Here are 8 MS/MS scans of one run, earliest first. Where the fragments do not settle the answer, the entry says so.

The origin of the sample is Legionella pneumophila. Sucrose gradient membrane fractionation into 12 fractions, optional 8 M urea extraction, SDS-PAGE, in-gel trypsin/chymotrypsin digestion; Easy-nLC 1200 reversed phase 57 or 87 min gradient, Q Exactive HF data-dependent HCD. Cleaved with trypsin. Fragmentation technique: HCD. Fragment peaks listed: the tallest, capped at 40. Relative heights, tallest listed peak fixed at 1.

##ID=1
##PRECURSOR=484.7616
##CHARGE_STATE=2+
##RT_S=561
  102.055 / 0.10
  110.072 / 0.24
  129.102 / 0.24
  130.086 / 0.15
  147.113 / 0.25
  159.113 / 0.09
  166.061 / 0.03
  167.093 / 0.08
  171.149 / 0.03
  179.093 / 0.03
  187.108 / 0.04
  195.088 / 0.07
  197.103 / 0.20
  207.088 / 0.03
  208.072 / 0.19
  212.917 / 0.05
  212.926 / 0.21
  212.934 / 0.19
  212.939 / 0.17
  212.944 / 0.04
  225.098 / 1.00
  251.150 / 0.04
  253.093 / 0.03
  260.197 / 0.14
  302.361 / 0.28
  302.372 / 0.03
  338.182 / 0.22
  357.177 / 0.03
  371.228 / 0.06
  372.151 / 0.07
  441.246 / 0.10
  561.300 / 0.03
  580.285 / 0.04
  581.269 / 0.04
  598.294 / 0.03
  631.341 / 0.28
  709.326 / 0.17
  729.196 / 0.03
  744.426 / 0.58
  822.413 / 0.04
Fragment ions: -
Ranked matches: none found

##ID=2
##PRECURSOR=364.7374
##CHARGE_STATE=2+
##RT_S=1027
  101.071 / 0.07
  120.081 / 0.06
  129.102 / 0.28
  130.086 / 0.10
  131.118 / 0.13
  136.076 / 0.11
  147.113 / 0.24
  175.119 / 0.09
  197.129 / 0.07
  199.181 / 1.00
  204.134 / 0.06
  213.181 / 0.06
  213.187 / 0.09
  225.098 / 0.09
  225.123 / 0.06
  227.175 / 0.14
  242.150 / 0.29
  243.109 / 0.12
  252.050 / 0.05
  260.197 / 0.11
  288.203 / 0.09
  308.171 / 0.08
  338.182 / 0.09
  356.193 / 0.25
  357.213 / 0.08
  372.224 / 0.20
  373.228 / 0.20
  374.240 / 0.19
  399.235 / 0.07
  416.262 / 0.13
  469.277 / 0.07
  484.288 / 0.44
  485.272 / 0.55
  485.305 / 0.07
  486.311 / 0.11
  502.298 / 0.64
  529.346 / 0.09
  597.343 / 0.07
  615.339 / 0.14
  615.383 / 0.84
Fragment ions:
* 615.383 = y6
* 242.150 = b3
* 129.102 = y1-18
* 356.193 = internal-GALN
* 147.113 = y1
* 374.240 = y3
* 260.197 = y2
* 130.086 = y1-17
* 357.213 = y3-17
* 469.277 = b5
Ranked matches:
1) LGALNIK (confidence 85%)

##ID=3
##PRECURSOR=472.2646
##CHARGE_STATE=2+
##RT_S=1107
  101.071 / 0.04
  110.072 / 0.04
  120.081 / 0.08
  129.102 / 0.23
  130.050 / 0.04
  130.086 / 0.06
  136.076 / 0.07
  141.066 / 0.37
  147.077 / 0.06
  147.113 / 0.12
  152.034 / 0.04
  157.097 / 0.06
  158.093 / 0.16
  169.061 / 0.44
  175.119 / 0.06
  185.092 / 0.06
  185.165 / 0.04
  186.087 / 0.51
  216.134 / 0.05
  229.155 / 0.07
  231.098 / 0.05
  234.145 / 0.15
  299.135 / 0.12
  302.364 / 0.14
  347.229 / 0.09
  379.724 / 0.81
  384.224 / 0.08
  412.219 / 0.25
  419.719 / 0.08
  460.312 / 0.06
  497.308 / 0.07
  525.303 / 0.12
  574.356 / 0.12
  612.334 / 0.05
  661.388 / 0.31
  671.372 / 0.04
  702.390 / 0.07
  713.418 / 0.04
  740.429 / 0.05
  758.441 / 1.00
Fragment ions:
* 758.441 = y7
* 379.724 = y7^2+
* 186.087 = b2
* 169.061 = b2-17
* 661.388 = y6
* 412.219 = internal-PSNL
* 129.102 = y1-18
* 158.093 = a2
* 234.145 = y2
* 147.113 = y1
* 299.135 = internal-NPS
* 574.356 = y5
* 525.303 = internal-PSNLL
* 347.229 = y3
* 130.086 = y1-17
* 185.092 = internal-PS
* 460.312 = y4
* 157.097 = internal-PS-28
* 216.134 = y2-18
* 740.429 = y7-18
* 612.334 = internal-PSNLLS
Ranked matches:
1) ANPSNLLSK (confidence 99%)

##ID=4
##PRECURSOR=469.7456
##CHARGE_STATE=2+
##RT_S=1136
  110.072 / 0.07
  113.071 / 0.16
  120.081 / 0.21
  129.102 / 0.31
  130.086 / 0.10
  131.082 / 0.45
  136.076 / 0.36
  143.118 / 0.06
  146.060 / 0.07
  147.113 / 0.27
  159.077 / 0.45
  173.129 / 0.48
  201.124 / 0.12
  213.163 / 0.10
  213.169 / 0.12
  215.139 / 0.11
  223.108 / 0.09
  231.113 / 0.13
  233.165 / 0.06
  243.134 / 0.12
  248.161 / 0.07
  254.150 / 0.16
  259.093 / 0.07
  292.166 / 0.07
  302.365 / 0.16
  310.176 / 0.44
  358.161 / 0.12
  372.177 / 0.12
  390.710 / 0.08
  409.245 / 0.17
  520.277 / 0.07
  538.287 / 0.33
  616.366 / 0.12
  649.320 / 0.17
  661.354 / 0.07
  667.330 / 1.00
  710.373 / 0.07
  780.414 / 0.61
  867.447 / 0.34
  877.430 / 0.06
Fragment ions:
* 667.330 = y5
* 780.414 = y6
* 173.129 = internal-SI-28
* 131.082 = a2
* 159.077 = b2
* 310.176 = y2
* 136.076 = Imm-Y
* 867.447 = y7
* 538.287 = y4
* 129.102 = y1-18
* 147.113 = y1
* 409.245 = y3
* 649.320 = y5-18
* 254.150 = b3-18
* 358.161 = internal-EEV
* 243.134 = internal-IE
* 372.177 = internal-IEE
* 201.124 = internal-SI
* 215.139 = internal-IE-28
* 130.086 = y1-17
* 390.710 = y6^2+
* 520.277 = y4-18
* 259.093 = internal-EE
* 292.166 = y2-18
Ranked matches:
1) ASIEEVYK (confidence 99%)

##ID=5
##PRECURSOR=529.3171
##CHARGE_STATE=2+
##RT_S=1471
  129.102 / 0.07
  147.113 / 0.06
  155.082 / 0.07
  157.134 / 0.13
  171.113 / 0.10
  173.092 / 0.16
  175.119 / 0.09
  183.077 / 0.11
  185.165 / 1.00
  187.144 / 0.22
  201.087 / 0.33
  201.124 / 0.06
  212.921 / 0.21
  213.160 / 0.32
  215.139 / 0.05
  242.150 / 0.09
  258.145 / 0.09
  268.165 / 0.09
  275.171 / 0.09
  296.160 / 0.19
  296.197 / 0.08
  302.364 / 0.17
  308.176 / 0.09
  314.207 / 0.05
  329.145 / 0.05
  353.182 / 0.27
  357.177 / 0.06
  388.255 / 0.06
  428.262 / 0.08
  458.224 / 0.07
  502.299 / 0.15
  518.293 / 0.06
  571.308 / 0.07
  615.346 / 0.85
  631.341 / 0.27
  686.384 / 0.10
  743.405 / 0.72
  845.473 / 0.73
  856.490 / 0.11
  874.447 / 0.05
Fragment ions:
* 185.165 = a2
* 845.473 = y7
* 213.160 = b2
* 631.341 = y5
* 502.299 = y4
* 275.171 = y2
* 258.145 = y2-17
* 296.197 = b3-18
* 129.102 = y1-18
* 458.224 = internal-TIEN
* 147.113 = y1
* 388.255 = y3
* 357.177 = internal-IEN
* 314.207 = b3
Ranked matches:
1) LVTIENIQK (confidence 99%)

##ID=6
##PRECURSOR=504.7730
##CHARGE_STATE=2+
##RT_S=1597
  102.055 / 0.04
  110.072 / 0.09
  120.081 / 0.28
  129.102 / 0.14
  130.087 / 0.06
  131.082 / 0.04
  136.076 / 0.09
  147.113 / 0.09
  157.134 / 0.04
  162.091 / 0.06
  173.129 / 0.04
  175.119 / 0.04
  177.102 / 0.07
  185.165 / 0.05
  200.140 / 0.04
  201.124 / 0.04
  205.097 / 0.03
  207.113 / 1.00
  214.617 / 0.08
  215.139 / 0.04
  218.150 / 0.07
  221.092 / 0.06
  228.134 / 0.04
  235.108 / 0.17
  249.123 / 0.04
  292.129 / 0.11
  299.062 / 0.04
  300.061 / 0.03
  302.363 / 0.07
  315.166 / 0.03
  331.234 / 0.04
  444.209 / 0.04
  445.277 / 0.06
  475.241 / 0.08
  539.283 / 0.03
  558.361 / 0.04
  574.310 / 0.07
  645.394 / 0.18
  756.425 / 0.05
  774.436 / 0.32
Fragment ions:
* 207.113 = a2
* 774.436 = y7
* 120.081 = Imm-F
* 645.394 = y6
* 235.108 = b2
* 129.102 = y1-18
* 147.113 = y1
* 218.150 = y2
* 445.277 = y4
* 130.087 = y1-17
* 756.425 = y7-18
* 558.361 = y5
* 228.134 = internal-LN
* 331.234 = y3
* 201.124 = y2-17
* 444.209 = internal-ESLN
* 200.140 = y2-18
* 102.055 = Imm-E
* 315.166 = internal-SLN
Ranked matches:
1) SFESLNIAK (confidence 99%)

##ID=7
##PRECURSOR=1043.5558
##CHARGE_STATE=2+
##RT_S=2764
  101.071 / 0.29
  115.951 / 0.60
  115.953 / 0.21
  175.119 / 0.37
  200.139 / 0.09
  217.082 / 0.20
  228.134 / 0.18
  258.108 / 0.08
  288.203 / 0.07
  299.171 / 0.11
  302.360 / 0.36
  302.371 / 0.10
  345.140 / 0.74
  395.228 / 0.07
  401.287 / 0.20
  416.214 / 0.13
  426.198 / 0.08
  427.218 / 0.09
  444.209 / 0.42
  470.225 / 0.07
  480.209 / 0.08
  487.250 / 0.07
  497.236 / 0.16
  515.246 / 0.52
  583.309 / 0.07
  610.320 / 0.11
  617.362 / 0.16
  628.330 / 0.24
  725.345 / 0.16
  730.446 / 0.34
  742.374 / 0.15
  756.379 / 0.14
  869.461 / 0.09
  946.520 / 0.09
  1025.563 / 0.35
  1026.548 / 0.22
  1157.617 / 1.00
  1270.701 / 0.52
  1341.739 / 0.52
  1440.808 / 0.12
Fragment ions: -
Ranked matches: none found

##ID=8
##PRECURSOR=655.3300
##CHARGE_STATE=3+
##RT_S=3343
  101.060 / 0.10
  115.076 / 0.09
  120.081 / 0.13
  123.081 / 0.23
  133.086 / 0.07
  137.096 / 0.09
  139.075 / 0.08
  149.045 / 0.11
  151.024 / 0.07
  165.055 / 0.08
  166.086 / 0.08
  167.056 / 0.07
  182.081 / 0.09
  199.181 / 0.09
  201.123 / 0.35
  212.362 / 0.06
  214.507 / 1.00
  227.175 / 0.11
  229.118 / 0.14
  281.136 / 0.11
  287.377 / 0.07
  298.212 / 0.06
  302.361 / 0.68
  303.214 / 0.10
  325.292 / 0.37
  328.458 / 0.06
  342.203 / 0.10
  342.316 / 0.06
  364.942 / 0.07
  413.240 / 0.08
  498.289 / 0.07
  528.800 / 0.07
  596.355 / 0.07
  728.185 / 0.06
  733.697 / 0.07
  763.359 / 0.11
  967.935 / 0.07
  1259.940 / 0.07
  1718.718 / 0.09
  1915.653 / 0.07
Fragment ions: -
Ranked matches: not identified